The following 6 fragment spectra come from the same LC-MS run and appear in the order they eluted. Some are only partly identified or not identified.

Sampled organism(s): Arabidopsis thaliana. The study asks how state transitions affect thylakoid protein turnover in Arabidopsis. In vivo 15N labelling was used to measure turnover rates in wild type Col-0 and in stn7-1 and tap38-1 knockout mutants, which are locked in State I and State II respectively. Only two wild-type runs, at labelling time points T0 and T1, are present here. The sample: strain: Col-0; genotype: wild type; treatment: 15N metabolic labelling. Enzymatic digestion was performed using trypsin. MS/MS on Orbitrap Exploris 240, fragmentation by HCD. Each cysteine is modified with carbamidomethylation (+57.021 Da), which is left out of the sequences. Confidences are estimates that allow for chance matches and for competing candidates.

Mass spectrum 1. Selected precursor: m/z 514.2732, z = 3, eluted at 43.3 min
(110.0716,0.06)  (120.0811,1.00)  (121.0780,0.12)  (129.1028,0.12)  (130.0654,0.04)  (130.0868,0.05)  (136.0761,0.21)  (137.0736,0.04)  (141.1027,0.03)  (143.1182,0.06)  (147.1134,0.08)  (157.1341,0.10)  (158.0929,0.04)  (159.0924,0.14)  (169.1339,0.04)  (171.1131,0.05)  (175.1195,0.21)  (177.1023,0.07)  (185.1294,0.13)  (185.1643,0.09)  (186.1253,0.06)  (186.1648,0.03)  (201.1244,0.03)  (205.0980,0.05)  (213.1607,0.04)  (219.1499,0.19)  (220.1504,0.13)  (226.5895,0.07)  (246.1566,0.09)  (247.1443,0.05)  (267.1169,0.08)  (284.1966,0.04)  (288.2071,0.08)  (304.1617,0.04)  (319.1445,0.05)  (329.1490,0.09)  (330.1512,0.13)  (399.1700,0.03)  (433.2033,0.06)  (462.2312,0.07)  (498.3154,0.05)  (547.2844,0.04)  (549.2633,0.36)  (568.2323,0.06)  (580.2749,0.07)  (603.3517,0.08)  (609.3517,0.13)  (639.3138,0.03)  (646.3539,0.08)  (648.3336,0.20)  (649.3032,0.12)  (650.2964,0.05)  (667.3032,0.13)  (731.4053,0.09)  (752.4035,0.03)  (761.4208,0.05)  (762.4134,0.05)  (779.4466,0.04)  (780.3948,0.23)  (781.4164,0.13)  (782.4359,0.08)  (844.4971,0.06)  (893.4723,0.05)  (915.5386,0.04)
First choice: DLHDSVLLVSSEAR
Est. probability: 99%
Mass error: +5.5 ppm | Explained intensity: 27% | Bonds covered: 8 of 13 | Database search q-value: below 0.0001
Fragment assignments:
imm H	110.07
y1-NH3	158.09
y1	175.12
a2	201.12
y2	246.16
y4	462.23
y5	549.26
b5	568.23
b12-H2O 2+	639.31
y6	648.33
b6-H2O	649.30
b6	667.30
y7	761.42
b7	780.39
b8	893.47

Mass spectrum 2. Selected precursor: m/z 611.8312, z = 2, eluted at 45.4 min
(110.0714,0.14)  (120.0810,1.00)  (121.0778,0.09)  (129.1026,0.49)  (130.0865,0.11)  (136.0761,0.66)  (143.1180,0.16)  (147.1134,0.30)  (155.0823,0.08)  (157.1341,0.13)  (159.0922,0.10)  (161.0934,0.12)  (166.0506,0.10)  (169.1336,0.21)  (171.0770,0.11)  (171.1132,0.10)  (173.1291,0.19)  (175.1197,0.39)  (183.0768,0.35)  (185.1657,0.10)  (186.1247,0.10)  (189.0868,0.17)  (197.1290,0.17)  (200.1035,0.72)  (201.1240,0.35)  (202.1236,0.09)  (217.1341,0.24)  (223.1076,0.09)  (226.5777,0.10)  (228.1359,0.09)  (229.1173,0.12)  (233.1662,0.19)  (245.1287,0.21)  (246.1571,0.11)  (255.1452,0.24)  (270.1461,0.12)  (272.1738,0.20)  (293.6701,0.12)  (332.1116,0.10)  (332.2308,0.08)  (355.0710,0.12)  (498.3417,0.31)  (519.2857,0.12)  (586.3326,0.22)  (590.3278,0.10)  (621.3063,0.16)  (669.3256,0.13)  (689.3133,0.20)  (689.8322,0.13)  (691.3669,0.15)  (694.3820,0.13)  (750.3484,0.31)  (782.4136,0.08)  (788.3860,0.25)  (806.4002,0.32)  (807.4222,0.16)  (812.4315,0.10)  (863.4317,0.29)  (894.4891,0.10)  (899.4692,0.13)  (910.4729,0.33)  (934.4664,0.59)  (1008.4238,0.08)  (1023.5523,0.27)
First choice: AQIGAIYEMVK
Est. probability: 99%
Mass error: +4.2 ppm | Explained intensity: 26% | Bonds covered: 5 of 10 | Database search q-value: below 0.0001
Fragment assignments:
y1-H2O	129.10
y1-NH3	130.09
imm Y	136.08
y1	147.11
b2-NH3	183.08
b2	200.10
y5	669.33
y6	782.41
y8	910.47
y9	1023.55

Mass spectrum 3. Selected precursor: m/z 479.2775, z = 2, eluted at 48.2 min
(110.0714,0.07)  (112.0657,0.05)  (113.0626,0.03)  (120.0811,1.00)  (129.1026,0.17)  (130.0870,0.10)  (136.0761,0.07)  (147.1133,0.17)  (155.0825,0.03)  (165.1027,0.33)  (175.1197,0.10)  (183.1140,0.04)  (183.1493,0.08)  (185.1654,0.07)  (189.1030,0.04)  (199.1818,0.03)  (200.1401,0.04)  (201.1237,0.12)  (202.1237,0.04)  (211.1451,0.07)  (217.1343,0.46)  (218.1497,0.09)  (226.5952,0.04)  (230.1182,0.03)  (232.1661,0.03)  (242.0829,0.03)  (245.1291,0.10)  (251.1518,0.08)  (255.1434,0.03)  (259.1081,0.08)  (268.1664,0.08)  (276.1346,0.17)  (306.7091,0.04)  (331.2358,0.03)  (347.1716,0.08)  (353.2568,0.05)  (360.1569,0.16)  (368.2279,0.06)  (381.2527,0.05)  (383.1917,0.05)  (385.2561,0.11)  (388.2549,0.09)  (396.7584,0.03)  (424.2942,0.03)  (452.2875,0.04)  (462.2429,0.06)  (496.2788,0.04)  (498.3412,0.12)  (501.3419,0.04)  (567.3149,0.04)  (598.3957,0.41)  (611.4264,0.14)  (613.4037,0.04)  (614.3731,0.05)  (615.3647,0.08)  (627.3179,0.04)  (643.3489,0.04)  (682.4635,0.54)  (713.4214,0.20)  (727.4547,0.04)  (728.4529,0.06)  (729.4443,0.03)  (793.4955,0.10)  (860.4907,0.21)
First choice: IPGIDMALK
Est. probability: 70%
Competing matches: PIGIDMALK - 15%; IPGIDMLAK - 5%
Fragment assignments (top candidate):
y1-H2O	129.10
y1-NH3	130.09
y1	147.11
a2	183.15
b2	211.15
b3	268.17
y3	331.24
a4	353.26
b4	381.25
b5	496.28
b6	627.32
Further peaks fit a co-eluting peptide: FQAILPLR (2+), giving y1 175.12, b2 276.13, b3 347.17, y3 385.26, y4 498.34, y5 611.43, y6 682.46

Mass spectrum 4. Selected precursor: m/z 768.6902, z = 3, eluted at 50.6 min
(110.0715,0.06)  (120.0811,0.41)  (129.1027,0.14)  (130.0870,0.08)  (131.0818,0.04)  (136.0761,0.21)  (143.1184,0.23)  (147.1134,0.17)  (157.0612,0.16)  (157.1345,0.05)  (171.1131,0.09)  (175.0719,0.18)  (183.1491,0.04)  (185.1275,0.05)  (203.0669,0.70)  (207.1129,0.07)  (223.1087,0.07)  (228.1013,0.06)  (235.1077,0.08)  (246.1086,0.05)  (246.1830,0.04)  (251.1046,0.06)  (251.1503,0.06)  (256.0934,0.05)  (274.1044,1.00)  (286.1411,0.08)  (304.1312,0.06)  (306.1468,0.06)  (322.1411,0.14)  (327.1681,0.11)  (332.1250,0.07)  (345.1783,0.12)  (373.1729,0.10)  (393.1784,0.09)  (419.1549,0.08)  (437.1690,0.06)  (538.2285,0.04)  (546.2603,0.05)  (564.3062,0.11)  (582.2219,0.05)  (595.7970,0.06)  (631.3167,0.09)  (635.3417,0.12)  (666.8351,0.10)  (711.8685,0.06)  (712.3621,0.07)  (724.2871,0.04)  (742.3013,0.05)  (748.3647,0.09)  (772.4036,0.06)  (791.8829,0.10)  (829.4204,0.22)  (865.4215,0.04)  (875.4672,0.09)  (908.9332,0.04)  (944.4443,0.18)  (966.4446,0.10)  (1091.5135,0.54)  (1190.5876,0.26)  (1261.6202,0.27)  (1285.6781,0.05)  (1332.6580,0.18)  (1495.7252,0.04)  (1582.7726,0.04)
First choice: SDAVDSFSYAAVFDGHAGSSSVK
Est. probability: 99%
Mass error: +6.3 ppm | Explained intensity: 86% | Bonds covered: 18 of 22 | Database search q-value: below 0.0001
Fragment assignments:
imm H	110.07
imm F	120.08
y1-H2O	129.10
y1-NH3	130.09
imm Y	136.08
int(AV-CO)	143.12
y1	147.11
int(AV)	171.11
a2	175.07
b2	203.07
int(SF-CO)	207.11
int(SY-CO)	223.11
int(SF)	235.11
a3	246.11
y2	246.18
int(SY)	251.10
b3-H2O	256.09
b3	274.10
int(DAV)	286.14
int(SFS-H2O)	304.13
int(YAA)	306.15
int(SFS)	322.14
a4	345.18
b4	373.17
int(SYAA)	393.18
int(DSFS)	437.17
y11 2+	546.26
y6	564.31
y12 2+	595.80
y13 2+	631.32
y7	635.34
y14 2+	666.84
y15 2+	748.36
y8	772.40
y16 2+	791.88
y9	829.42
y17 2+	865.42
y18 2+	908.93
y10	944.44
y19 2+	966.44
y11	1091.51
y12	1190.59
y13	1261.62
y14	1332.66
y15	1495.73
y16	1582.77

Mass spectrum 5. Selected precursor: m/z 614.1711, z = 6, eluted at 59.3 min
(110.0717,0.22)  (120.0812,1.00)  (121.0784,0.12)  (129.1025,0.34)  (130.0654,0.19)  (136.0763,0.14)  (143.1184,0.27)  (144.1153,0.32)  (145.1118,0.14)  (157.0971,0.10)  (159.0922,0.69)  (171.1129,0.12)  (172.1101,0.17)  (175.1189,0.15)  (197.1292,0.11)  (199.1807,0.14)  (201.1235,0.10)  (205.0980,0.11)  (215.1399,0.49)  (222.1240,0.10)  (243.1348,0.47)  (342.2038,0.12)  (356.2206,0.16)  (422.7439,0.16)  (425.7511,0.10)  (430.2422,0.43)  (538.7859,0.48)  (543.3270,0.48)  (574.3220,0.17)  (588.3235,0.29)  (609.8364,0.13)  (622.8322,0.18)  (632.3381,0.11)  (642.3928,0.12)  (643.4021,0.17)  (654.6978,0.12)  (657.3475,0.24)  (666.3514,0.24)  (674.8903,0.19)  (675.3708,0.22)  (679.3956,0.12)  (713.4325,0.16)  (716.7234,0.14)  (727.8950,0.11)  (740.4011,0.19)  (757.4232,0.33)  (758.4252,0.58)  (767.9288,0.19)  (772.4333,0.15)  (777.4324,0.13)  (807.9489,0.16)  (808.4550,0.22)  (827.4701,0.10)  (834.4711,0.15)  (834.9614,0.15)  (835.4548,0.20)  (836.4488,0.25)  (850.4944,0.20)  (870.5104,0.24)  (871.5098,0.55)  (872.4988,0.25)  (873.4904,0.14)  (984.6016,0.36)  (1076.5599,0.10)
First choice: LNHHLSGLFGVSSLAWTGHLVHVAIPASRGQYVR
Est. probability: 60%
Competing matches: other - 40%
Fragment assignments:
imm H	110.07
imm F	120.08
imm Y	136.08
imm W	159.09
y1	175.12
b10 2+	538.79
b11 2+	588.32
b12-H2O 2+	622.83
b13-H2O 2+	666.35
y14-H2O 2+	767.93
b10	1076.56
Further peaks fit a co-eluting peptide: EIIIDVPLASR (2+), giving b2 243.13, b3 356.22, y5 543.33, y6 642.39, y7 757.42, y8 870.51

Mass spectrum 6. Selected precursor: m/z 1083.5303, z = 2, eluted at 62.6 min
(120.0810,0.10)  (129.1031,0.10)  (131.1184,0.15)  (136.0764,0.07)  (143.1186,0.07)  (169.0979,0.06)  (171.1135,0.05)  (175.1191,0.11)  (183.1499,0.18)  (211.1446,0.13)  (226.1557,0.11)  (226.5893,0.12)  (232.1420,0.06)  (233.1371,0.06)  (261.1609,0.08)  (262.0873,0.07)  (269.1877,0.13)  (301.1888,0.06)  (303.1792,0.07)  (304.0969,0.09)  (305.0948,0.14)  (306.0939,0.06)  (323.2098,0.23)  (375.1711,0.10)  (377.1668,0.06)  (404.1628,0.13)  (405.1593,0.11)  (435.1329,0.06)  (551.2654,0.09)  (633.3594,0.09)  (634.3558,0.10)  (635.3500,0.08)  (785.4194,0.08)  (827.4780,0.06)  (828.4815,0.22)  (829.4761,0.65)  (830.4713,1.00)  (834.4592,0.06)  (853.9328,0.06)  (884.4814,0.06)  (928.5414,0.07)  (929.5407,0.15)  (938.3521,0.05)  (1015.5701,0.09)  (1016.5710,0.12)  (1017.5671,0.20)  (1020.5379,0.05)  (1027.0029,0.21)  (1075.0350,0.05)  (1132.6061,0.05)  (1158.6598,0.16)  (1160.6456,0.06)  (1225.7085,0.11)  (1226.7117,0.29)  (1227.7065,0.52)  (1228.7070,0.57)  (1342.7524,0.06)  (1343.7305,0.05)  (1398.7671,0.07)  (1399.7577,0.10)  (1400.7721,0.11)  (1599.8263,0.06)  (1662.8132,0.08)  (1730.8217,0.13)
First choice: LPPKPLEFWAYEGSPFCK
Est. probability: 60%
Competing matches: other - 40%
Fragment assignments:
imm F	120.08
y1-H2O	129.10
imm Y	136.08
a2	183.15
b2	211.14
y4	551.27
y17 2+	1027.00
p-NH3 2+	1075.04
y14	1730.82